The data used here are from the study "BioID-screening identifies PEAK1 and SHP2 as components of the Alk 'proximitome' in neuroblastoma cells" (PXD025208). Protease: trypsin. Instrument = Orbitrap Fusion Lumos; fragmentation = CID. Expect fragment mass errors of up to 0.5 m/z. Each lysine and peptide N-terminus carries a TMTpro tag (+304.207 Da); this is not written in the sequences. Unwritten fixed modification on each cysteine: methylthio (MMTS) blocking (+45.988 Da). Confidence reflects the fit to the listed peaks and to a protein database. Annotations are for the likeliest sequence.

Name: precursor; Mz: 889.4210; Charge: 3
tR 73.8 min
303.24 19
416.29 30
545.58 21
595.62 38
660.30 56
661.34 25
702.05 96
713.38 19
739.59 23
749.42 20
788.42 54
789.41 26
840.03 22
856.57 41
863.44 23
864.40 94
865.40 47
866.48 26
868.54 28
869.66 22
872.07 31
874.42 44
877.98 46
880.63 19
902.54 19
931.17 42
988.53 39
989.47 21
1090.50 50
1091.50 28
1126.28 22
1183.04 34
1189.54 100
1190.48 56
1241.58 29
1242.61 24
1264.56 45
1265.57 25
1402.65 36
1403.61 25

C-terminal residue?
Arginine, i.e. R.

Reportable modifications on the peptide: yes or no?
Modified: yes (oxidation on M12).

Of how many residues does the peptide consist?
Peptide length = 20 residues.

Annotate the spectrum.
- 303.24: y2+
- 416.29: y3+
- 660.30: y5+
- 661.34: y5+ isotope
- 702.05: b10++
- 739.59: y12++
- 749.42: b4+
- 788.42: y6+
- 789.41: y6+ isotope
- 840.03: b12++
- 864.40: b5+
- 865.40: b5+ isotope
- 874.42: b13-H2O++
- 931.17: b14-H2O++
- 988.53: y8+
- 989.47: y8+ isotope
- 1090.50: b7+
- 1091.50: b7+ isotope
- 1126.28: b17++
- 1183.04: b18++
- 1189.54: b8+
- 1190.48: b8+ isotope
- 1264.56: y10+
- 1265.57: y10+ isotope
- 1402.65: b10+
- 1403.61: b10+ isotope

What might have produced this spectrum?
GEEEDPEVNVEM(ox)SLQDEIQR, probability 99%

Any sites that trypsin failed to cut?
No missed sites.

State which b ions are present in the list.
b4, b5, b7, b8, b10, b12, b17 and b18.